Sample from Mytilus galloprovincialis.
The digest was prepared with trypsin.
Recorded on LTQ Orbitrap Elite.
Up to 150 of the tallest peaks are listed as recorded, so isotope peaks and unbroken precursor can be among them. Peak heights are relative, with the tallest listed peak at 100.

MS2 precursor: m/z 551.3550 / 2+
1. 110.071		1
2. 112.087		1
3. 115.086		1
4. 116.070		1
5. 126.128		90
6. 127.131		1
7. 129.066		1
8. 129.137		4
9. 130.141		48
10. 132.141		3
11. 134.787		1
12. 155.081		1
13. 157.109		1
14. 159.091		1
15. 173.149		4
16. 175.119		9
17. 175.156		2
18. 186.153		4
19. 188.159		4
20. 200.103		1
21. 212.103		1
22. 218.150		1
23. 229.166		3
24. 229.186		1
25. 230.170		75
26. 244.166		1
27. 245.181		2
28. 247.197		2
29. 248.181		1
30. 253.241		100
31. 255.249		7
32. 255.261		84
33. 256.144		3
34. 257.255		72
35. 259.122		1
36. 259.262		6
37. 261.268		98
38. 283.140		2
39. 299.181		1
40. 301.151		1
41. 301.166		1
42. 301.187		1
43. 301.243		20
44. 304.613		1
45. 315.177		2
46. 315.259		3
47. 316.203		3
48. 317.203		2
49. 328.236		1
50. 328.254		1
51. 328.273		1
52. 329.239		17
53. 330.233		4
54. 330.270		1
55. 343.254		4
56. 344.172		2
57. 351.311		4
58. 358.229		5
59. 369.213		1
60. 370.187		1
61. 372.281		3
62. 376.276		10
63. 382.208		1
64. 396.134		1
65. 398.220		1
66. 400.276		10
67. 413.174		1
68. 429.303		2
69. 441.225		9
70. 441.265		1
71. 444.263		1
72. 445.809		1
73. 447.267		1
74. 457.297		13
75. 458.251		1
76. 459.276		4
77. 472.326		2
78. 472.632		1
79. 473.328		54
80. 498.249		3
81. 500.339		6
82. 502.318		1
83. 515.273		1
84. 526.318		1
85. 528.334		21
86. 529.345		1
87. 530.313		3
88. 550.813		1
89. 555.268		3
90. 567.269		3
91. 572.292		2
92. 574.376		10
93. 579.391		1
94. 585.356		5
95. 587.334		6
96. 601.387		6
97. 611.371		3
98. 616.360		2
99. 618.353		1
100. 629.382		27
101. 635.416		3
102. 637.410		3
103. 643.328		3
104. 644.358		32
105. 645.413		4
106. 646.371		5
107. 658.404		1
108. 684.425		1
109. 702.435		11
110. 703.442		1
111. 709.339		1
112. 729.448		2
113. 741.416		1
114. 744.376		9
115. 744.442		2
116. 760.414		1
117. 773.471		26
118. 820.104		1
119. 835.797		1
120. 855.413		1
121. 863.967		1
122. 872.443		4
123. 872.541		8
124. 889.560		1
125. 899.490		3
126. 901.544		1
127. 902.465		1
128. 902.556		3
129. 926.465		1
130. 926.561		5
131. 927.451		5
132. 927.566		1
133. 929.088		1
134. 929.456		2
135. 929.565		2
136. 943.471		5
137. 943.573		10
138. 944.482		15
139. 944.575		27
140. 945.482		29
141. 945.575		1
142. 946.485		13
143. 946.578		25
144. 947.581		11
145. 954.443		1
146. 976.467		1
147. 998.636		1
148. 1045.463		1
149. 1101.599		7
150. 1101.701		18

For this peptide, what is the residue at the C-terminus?
K (lysine).

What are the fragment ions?
  126.128 reporter ion
  127.131 reporter ion
  129.137 reporter ion
  130.141 reporter ion
  200.103 internal-AGA
  230.170 whole tag
  301.151 internal-AGAT
  301.243 a1
  329.239 b1
  372.281 a2
  376.276 y1
  400.276 b2
  429.303 a3
  457.297 b3
  473.328 y2
  500.339 a4
  528.334 b4
  574.376 y3
  601.387 a5
  611.371 b5-H2O
  629.382 b5
  645.413 y4
  684.425 y5-H2O
  702.435 y5
  703.442 y5 M+1
  773.471 y6
  1101.701 prec

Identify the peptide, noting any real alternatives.
[TMT6plex]-VAGATPK[TMT6plex]
Estimated confidence: high, 99%
Next best: none